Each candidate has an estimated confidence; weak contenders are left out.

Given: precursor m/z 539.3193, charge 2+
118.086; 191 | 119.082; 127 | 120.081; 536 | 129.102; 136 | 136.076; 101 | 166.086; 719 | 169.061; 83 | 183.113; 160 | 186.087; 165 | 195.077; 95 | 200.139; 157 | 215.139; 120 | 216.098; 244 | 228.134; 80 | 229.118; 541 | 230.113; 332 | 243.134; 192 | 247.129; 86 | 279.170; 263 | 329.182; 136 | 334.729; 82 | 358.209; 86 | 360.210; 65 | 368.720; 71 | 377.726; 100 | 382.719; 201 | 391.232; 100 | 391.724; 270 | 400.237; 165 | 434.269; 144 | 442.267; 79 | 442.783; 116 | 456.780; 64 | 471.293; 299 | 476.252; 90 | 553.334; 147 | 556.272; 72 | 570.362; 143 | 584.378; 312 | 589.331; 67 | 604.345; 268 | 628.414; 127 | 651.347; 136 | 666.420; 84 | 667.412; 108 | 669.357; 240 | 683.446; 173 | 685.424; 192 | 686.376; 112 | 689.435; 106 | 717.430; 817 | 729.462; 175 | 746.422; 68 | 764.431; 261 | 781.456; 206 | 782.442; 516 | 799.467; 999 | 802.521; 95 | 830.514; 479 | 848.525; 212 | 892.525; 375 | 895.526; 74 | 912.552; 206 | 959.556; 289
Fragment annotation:
- 166.086: y1 +F
- 279.170: y2 +I
- 848.525: y7
- 230.113: b2 +TQ
- 358.209: b3 +K
- 471.293: b4 +L
- 584.378: b5 +I
- 685.424: b6 +T
- 799.467: b7 +N
- 400.237: b7^2
- 912.552: b8 +I
- 456.780: b8^2
- 476.252: y4-18
- 589.331: y5-18
- 830.514: y7-18
- 959.556: y8-17
- 667.412: b6-18
- 781.456: b7-18
- 782.442: b7-17
- 391.232: b7-18^2
- 391.724: b7-17^2
- 895.526: b8-17
- 200.139: int NI-28
- 215.139: int IT
- 216.098: int TN
- 228.134: int NI
- 329.182: int ITN
- 442.267: int LITN
- 120.081: imm(F)
Peptide call: TQKLITNIF 0.99
Modifications: none
Formula: C50H84N12O14
Monoisotopic mass: 1076.6230 Da
Precursor mass error: +1.0 ppm
Matched intensity: 55%
Cleavages seen: 7 of 8
Protein's organism: Homo sapiens
Measured neutral mass: 1076.624 Da

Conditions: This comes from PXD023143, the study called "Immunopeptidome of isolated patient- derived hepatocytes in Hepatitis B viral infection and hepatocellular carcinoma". The sample originates from Homo sapiens. Sample conditions: extract: HLA-I bound peptides (immunoprecipitation). The spectra come from peptides that were not subjected to protease digestion. The spectra come from Orbitrap Fusion Lumos, and fragmentation was by HCD.